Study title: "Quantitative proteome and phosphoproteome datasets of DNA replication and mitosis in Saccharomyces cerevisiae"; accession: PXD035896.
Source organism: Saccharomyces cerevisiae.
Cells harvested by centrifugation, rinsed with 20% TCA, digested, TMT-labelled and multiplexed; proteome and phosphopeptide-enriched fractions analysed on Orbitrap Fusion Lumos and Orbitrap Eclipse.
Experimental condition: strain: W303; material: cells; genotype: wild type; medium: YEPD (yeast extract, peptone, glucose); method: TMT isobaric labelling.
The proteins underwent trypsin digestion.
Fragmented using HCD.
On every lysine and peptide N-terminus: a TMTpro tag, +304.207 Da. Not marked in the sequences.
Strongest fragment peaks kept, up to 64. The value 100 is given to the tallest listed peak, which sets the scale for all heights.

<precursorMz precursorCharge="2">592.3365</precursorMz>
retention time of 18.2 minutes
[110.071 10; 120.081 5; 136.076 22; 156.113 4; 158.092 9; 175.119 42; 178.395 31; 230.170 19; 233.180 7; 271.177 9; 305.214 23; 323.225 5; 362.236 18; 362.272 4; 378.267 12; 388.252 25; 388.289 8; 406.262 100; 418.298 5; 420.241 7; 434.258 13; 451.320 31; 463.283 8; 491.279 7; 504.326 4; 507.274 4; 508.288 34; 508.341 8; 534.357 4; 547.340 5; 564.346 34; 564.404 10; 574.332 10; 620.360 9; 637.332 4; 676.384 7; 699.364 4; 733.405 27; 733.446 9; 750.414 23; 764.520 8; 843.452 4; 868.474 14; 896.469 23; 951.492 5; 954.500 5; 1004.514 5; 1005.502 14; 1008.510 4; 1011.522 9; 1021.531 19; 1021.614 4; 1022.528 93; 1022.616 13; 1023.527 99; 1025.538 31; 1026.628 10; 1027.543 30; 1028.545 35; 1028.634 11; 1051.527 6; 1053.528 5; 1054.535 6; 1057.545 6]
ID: EIEGYLR [99%]
Mass error: +1.3 ppm; Intensity explained: 33%; From protein: GTP cyclohydrolase-2 (RIB1, P38066); Residues: 293-299; Observed mass: 1182.658 Da; Order taken from the database: none
Fragment matches:
- 406.262: a1
- 175.119: y1
- 508.288: y4
- 733.405: b4
- 305.214: tag ion
- 750.414: y6
- 896.469: b5
- 136.076: imm Y
- 868.474: a5
- 434.258: b1
- 158.092: y1-NH3
- 271.177: y2-NH3
- 676.384: b3
- 547.340: b2
- 637.332: y5